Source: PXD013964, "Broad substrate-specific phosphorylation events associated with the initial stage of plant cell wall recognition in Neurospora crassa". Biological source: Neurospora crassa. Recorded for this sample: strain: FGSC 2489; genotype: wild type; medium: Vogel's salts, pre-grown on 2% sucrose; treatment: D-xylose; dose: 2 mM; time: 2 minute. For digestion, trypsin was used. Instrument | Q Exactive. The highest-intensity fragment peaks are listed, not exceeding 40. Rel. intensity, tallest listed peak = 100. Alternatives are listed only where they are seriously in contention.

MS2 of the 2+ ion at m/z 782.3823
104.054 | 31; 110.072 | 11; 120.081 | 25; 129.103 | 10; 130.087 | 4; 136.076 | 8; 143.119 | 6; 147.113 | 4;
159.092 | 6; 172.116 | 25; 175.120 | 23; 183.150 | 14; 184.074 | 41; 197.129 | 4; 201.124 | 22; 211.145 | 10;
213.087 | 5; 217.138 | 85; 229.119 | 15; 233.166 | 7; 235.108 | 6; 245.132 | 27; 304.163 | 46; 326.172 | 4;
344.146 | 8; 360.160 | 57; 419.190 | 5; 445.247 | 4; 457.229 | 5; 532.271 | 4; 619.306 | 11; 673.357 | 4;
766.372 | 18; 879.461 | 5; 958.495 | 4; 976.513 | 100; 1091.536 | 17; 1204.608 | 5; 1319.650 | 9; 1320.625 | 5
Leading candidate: MLDIDPIFSLDER (confidence 0.90)
Modified residues: none
Monoisotopic mass: 1562.7650 Da
Error: -9.6 ppm
Matched intensity: 81%
Cleavages seen: 11 of 12
Protein match: Uncharacterized protein (NCU02604, Q7SG16)
Location: 109-121
Neutral mass: 1562.750 Da
Residues whose order the peaks leave open: M1-L2
Fragment matches: 175.120 (y1); 304.163 (y2); 419.190 (y3); 532.271 (y4); 619.306 (y5); 766.372 (y6); 879.461 (y7); 976.513 (y8); 1091.536 (y9); 1204.608 (y10); 1319.650 (y11); 245.132 (b2); 360.160 (b3); 958.495 (y8-H2O); 217.138 (a2); 183.150 (int PI-CO); 201.124 (int SL); 211.145 (int PI); 213.087 (int DP); 229.119 (int LD); 235.108 (int FS); 326.172 (int IDP); 344.146 (int DID); 445.247 (int PIFS); 457.229 (int LDID); 673.357 (int PIFSLD); 104.054 (imm M); 120.081 (imm F)